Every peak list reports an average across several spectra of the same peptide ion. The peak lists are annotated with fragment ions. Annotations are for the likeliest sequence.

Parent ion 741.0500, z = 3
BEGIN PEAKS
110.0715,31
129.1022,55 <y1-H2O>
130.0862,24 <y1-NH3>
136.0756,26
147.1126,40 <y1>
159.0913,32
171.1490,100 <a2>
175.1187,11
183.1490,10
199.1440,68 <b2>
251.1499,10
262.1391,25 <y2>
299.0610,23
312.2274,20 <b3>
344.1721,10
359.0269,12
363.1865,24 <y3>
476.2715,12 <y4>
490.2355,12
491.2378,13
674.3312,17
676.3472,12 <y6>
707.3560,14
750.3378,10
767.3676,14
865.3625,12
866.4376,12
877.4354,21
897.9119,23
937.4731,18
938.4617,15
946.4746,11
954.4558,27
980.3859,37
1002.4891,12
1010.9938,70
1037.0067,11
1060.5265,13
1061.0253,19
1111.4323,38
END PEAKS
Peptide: VVLLCRPGFEKECAAEITDK (prob. 90%)
Mods: none
Formula: C97H161N25O30S2
Taxon: Escherichia coli

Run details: Taxonomy: Escherichia coli. Fragmentation mode: HCD.